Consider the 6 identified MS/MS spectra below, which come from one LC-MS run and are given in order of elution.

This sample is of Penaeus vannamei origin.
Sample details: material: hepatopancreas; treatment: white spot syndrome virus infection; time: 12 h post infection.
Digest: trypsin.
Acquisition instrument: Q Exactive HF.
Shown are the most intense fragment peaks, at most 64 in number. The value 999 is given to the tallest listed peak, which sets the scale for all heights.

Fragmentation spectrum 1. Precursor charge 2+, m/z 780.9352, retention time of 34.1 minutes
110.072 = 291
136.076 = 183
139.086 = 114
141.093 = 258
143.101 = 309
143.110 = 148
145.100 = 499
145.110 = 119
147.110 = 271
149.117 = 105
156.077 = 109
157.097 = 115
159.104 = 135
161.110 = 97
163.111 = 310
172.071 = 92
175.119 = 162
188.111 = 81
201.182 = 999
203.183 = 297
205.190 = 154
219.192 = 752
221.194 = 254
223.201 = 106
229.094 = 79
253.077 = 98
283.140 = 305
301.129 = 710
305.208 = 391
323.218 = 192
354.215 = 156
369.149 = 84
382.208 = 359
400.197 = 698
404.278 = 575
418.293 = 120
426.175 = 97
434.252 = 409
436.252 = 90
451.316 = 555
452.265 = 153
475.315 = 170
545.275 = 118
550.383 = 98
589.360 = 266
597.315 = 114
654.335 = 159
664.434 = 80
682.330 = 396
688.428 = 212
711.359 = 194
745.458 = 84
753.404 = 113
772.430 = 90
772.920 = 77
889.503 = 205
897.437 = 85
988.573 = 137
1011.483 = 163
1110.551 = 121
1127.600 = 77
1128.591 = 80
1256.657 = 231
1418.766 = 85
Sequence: (+304.21)-EYNWNVK(+304.21)
Conf.: 99%
Other possibilities: nothing close
Chemical formula: C58[13C]14H109N17[15N]2O19
Intensity explained: 14%
Measured neutral mass: 1559.856 Da
Peak labels:
110.072 = 291 ?
136.076 = 183 imm Y
139.086 = 114 ?
141.093 = 258 ?
143.101 = 309 ?
143.110 = 148 ?
145.100 = 499 ?
145.110 = 119 ?
147.110 = 271 ?
149.117 = 105 ?
156.077 = 109 ?
157.097 = 115 ?
159.104 = 135 ?
161.110 = 97 ?
163.111 = 310 ?
172.071 = 92 ?
175.119 = 162 ?
188.111 = 81 ?
201.182 = 999 ?
203.183 = 297 ?
205.190 = 154 ?
219.192 = 752 ?
221.194 = 254 ?
223.201 = 106 ?
229.094 = 79 ?
253.077 = 98 ?
283.140 = 305 ?
301.129 = 710 ?
305.208 = 391 ?
323.218 = 192 ?
354.215 = 156 ?
369.149 = 84 ?
382.208 = 359 ?
400.197 = 698 ?
404.278 = 575 ?
418.293 = 120 ?
426.175 = 97 ?
434.252 = 409 b_1
436.252 = 90 ?
451.316 = 555 y_1
452.265 = 153 ?
475.315 = 170 ?
545.275 = 118 ?
550.383 = 98 y_2
589.360 = 266 ?
597.315 = 114 b_2
654.335 = 159 ?
664.434 = 80 y_3
682.330 = 396 ?
688.428 = 212 ?
711.359 = 194 b_3
745.458 = 84 ?
753.404 = 113 ?
772.430 = 90 ?
772.920 = 77 ?
889.503 = 205 ?
897.437 = 85 b_4
988.573 = 137 ?
1011.483 = 163 b_5
1110.551 = 121 b_6
1127.600 = 77 y_6
1128.591 = 80 ?
1256.657 = 231 ?
1418.766 = 85 ?

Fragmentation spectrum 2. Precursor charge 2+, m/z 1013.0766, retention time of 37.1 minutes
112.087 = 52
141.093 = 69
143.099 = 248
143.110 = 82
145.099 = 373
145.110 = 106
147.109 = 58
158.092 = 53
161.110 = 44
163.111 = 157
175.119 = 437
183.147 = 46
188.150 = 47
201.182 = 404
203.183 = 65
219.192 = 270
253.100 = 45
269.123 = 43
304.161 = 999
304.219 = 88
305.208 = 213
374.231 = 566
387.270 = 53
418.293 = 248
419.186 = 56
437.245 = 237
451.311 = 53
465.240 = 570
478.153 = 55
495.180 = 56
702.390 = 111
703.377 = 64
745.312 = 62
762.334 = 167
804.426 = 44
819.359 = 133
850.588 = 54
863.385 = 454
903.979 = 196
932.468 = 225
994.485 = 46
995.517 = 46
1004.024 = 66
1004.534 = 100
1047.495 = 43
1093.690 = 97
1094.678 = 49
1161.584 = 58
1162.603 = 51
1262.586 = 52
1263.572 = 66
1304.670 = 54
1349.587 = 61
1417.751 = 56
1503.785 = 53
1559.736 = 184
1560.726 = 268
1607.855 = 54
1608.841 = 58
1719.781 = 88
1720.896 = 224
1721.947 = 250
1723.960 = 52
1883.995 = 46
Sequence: (+304.21)-IK(+304.21)QDTEGLIDER
Conf.: 99%
Other possibilities: nothing close
Chemical formula: C73[13C]14H149N23[15N]2O29
Intensity explained: 26%
Measured neutral mass: 2024.139 Da
Peak labels:
112.087 = 52 imm R-NH3
141.093 = 69 ?
143.099 = 248 ?
143.110 = 82 ?
145.099 = 373 ?
145.110 = 106 ?
147.109 = 58 ?
158.092 = 53 y_1-NH3
161.110 = 44 ?
163.111 = 157 ?
175.119 = 437 y_1
183.147 = 46 ?
188.150 = 47 ?
201.182 = 404 ?
203.183 = 65 ?
219.192 = 270 ?
253.100 = 45 ?
269.123 = 43 ?
304.161 = 999 y_2
304.219 = 88 ?
305.208 = 213 ?
374.231 = 566 ?
387.270 = 53 ?
418.293 = 248 b_1
419.186 = 56 y_3
437.245 = 237 ?
451.311 = 53 ?
465.240 = 570 ?
478.153 = 55 ?
495.180 = 56 ?
702.390 = 111 y_6
703.377 = 64 ?
745.312 = 62 ?
762.334 = 167 ?
804.426 = 44 y_11²⁺
819.359 = 133 ?
850.588 = 54 b_2
863.385 = 454 ?
903.979 = 196 ?
932.468 = 225 y_8
994.485 = 46 ?
995.517 = 46 ?
1004.024 = 66 ?
1004.534 = 100 ?
1047.495 = 43 y_9
1093.690 = 97 b_4
1094.678 = 49 ?
1161.584 = 58 ?
1162.603 = 51 ?
1262.586 = 52 ?
1263.572 = 66 ?
1304.670 = 54 ?
1349.587 = 61 ?
1417.751 = 56 ?
1503.785 = 53 ?
1559.736 = 184 ?
1560.726 = 268 ?
1607.855 = 54 y_11
1608.841 = 58 ?
1719.781 = 88 ?
1720.896 = 224 ?
1721.947 = 250 ?
1723.960 = 52 ?
1883.995 = 46 ?

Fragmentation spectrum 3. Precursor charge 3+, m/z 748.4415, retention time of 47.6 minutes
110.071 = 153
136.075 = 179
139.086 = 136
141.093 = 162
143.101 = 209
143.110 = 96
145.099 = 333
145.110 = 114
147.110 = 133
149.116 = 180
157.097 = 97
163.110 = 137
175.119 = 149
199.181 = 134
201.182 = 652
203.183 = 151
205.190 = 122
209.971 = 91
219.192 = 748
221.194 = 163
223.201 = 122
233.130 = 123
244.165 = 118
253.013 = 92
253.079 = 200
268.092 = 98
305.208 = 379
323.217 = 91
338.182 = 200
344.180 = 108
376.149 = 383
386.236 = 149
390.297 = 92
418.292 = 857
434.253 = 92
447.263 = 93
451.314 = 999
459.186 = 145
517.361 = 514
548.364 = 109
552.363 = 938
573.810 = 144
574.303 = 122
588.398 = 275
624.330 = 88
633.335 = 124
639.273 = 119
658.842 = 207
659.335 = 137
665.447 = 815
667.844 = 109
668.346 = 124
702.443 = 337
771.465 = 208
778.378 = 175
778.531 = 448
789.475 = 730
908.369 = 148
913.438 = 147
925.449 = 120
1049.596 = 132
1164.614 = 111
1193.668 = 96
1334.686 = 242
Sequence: (+304.21)-LVANSPYDTSLIITK(+304.21)
Conf.: 99%
Other possibilities: nothing close
Chemical formula: C88[13C]14H171N23[15N]2O30
Intensity explained: 48%
Measured neutral mass: 2242.303 Da
Peak labels:
110.071 = 153 ?
136.075 = 179 imm Y
139.086 = 136 ?
141.093 = 162 ?
143.101 = 209 ?
143.110 = 96 ?
145.099 = 333 ?
145.110 = 114 ?
147.110 = 133 ?
149.116 = 180 ?
157.097 = 97 ?
163.110 = 137 ?
175.119 = 149 ?
199.181 = 134 ?
201.182 = 652 ?
203.183 = 151 ?
205.190 = 122 ?
209.971 = 91 ?
219.192 = 748 ?
221.194 = 163 ?
223.201 = 122 ?
233.130 = 123 ?
244.165 = 118 ?
253.013 = 92 ?
253.079 = 200 ?
268.092 = 98 ?
305.208 = 379 ?
323.217 = 91 ?
338.182 = 200 ?
344.180 = 108 ?
376.149 = 383 internal-PYD
386.236 = 149 ?
390.297 = 92 a_1
418.292 = 857 b_1
434.253 = 92 ?
447.263 = 93 ?
451.314 = 999 y_1
459.186 = 145 ?
517.361 = 514 b_2
548.364 = 109 ?
552.363 = 938 y_2
573.810 = 144 ?
574.303 = 122 ?
588.398 = 275 b_3
624.330 = 88 ?
633.335 = 124 ?
639.273 = 119 ?
658.842 = 207 ?
659.335 = 137 ?
665.447 = 815 y_3
667.844 = 109 ?
668.346 = 124 ?
702.443 = 337 b_4
771.465 = 208 b_5-H2O
778.378 = 175 ?
778.531 = 448 y_4
789.475 = 730 b_5
908.369 = 148 ?
913.438 = 147 ?
925.449 = 120 ?
1049.596 = 132 b_7
1164.614 = 111 b_8
1193.668 = 96 ?
1334.686 = 242 b_10-H2O

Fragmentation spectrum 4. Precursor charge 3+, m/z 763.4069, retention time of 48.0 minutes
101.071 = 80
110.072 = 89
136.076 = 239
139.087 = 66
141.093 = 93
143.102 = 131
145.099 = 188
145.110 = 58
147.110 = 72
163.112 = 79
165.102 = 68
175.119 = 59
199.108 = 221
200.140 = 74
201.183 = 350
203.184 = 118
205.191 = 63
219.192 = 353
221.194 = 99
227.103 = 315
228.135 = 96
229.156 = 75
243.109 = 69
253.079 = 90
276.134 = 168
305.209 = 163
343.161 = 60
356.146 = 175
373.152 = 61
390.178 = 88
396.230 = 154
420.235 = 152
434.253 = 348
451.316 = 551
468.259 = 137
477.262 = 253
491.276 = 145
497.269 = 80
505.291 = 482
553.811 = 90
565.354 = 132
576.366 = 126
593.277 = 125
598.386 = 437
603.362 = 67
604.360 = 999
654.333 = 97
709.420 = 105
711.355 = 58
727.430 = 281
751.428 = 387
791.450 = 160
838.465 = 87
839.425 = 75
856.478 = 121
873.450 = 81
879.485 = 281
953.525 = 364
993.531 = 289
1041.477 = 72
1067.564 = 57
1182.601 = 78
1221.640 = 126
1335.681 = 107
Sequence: (+304.21)-EAVFQNLDNPEEFK(+304.21)
Conf.: 99%
Other possibilities: nothing close
Chemical formula: C89[13C]14H158N24[15N]2O32
Intensity explained: 63%
Measured neutral mass: 2287.199 Da
Peak labels:
101.071 = 80 imm Q
110.072 = 89 ?
136.076 = 239 ?
139.087 = 66 ?
141.093 = 93 ?
143.102 = 131 ?
145.099 = 188 ?
145.110 = 58 ?
147.110 = 72 ?
163.112 = 79 ?
165.102 = 68 ?
175.119 = 59 ?
199.108 = 221 internal-PE-CO
200.140 = 74 internal-NL-CO
201.183 = 350 ?
203.184 = 118 ?
205.191 = 63 ?
219.192 = 353 ?
221.194 = 99 ?
227.103 = 315 internal-PE
228.135 = 96 internal-NL
229.156 = 75 ?
243.109 = 69 internal-QN
253.079 = 90 ?
276.134 = 168 internal-FQ
305.209 = 163 ?
343.161 = 60 internal-NLD
356.146 = 175 internal-PEE
373.152 = 61 ?
390.178 = 88 internal-FQN
396.230 = 154 ?
420.235 = 152 ?
434.253 = 348 b_1
451.316 = 551 y_1
468.259 = 137 y_5-H2O²⁺
477.262 = 253 y_5²⁺
491.276 = 145 ?
497.269 = 80 ?
505.291 = 482 b_2
553.811 = 90 ?
565.354 = 132 ?
576.366 = 126 a_3
593.277 = 125 ?
598.386 = 437 y_2
603.362 = 67 ?
604.360 = 999 b_3
654.333 = 97 ?
709.420 = 105 y_3-H2O
711.355 = 58 ?
727.430 = 281 y_3
751.428 = 387 b_4
791.450 = 160 ?
838.465 = 87 y_4-H2O
839.425 = 75 ?
856.478 = 121 y_4
873.450 = 81 ?
879.485 = 281 b_5
953.525 = 364 y_5
993.531 = 289 b_6
1041.477 = 72 ?
1067.564 = 57 y_6
1182.601 = 78 y_7
1221.640 = 126 b_8
1335.681 = 107 b_9

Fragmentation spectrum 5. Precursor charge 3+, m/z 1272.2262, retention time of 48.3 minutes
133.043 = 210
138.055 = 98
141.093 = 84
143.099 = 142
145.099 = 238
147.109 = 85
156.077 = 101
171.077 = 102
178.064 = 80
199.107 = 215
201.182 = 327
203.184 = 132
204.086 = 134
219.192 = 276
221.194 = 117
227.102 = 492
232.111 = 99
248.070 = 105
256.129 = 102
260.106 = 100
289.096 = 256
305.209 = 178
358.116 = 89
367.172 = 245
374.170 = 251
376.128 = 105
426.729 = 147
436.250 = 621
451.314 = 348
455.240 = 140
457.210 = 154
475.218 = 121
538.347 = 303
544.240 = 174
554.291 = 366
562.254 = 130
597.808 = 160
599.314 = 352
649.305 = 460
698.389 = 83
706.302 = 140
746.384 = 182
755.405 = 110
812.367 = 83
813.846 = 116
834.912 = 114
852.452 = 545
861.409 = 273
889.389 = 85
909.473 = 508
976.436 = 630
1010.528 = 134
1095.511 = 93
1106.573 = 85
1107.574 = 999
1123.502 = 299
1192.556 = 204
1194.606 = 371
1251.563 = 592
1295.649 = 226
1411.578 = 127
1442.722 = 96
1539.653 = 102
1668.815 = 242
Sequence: (+304.21)-MYFDDFQC(+57.02)QSC(+57.02)VC(+57.02)TPEFTSPTGPGC(+57.02)SK(+304.21)
Conf.: 99%
Other possibilities: nothing close
Chemical formula: C149[13C]14H244N40[15N]2O53S5
Intensity explained: 72%
Measured neutral mass: 3813.657 Da
Peak labels:
133.043 = 210 imm C(cam)
138.055 = 98 ?
141.093 = 84 ?
143.099 = 142 ?
145.099 = 238 ?
147.109 = 85 ?
156.077 = 101 ?
171.077 = 102 ?
178.064 = 80 ?
199.107 = 215 internal-TP
201.182 = 327 ?
203.184 = 132 ?
204.086 = 134 ?
219.192 = 276 ?
221.194 = 117 ?
227.102 = 492 internal-PE
232.111 = 99 internal-C(+57.02)V-CO
248.070 = 105 internal-SC(+57.02)
256.129 = 102 internal-PTG
260.106 = 100 internal-C(+57.02)V
289.096 = 256 internal-QC(+57.02)
305.209 = 178 intact tag
358.116 = 89 internal-C(+57.02)QS-H2O
367.172 = 245 ?
374.170 = 251 internal-PEF
376.128 = 105 internal-C(+57.02)QS
426.729 = 147 y_5²⁺
436.250 = 621 b_1
451.314 = 348 y_1
455.240 = 140 y_6²⁺
457.210 = 154 ?
475.218 = 121 internal-TPEF
538.347 = 303 y_2
544.240 = 174 ?
554.291 = 366 y_8²⁺
562.254 = 130 ?
597.808 = 160 y_9²⁺
599.314 = 352 b_2
649.305 = 460 ?
698.389 = 83 ?
706.302 = 140 ?
746.384 = 182 b_3
755.405 = 110 y_4
812.367 = 83 ?
813.846 = 116 ?
834.912 = 114 y_13²⁺
852.452 = 545 y_5
861.409 = 273 b_4
889.389 = 85 ?
909.473 = 508 y_6
976.436 = 630 b_5
1010.528 = 134 y_7
1095.511 = 93 a_6
1106.573 = 85 ?
1107.574 = 999 y_8
1123.502 = 299 b_6
1192.556 = 204 ?
1194.606 = 371 y_9
1251.563 = 592 b_7
1295.649 = 226 y_10
1411.578 = 127 ?
1442.722 = 96 y_11
1539.653 = 102 b_9
1668.815 = 242 y_13

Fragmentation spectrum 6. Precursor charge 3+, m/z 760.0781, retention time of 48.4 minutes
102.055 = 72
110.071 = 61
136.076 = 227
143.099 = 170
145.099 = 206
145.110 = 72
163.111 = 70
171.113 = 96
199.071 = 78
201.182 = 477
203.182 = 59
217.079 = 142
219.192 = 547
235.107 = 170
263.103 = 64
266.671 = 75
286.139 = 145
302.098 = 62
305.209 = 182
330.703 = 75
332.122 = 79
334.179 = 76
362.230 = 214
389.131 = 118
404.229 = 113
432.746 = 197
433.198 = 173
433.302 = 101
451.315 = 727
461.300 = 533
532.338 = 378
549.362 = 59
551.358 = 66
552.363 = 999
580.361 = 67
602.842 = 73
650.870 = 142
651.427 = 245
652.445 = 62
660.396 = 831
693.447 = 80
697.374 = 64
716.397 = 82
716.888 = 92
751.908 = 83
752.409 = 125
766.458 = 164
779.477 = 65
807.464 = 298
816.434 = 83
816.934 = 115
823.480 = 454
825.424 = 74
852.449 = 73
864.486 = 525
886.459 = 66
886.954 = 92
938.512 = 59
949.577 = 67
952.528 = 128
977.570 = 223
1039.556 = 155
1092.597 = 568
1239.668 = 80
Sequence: (+304.21)-GVAQFGLDFSEGDVTK(+304.21)
Conf.: 99%
Other possibilities: nothing close
Chemical formula: C88[13C]14H160N24[15N]2O32
Intensity explained: 65%
Measured neutral mass: 2277.212 Da
Peak labels:
102.055 = 72 imm E
110.071 = 61 ?
136.076 = 227 ?
143.099 = 170 ?
145.099 = 206 ?
145.110 = 72 ?
163.111 = 70 ?
171.113 = 96 internal-VA
199.071 = 78 internal-SE-H2O
201.182 = 477 ?
203.182 = 59 ?
217.079 = 142 internal-SE
219.192 = 547 ?
235.107 = 170 internal-FS
263.103 = 64 internal-DF
266.671 = 75 ?
286.139 = 145 internal-GLD
302.098 = 62 internal-EGD
305.209 = 182 intact tag
330.703 = 75 ?
332.122 = 79 ?
334.179 = 76 ?
362.230 = 214 b_1
389.131 = 118 internal-SEGD
404.229 = 113 ?
432.746 = 197 ?
433.198 = 173 ?
433.302 = 101 a_2
451.315 = 727 y_1
461.300 = 533 b_2
532.338 = 378 b_3
549.362 = 59 ?
551.358 = 66 ?
552.363 = 999 y_2
580.361 = 67 ?
602.842 = 73 ?
650.870 = 142 ?
651.427 = 245 y_3
652.445 = 62 ?
660.396 = 831 b_4
693.447 = 80 ?
697.374 = 64 ?
716.397 = 82 ?
716.888 = 92 ?
751.908 = 83 ?
752.409 = 125 ?
766.458 = 164 y_4
779.477 = 65 ?
807.464 = 298 b_5
816.434 = 83 ?
816.934 = 115 ?
823.480 = 454 y_5
825.424 = 74 ?
852.449 = 73 ?
864.486 = 525 b_6
886.459 = 66 ?
886.954 = 92 ?
938.512 = 59 ?
949.577 = 67 a_7
952.528 = 128 y_6
977.570 = 223 b_7
1039.556 = 155 y_7
1092.597 = 568 b_8
1239.668 = 80 b_9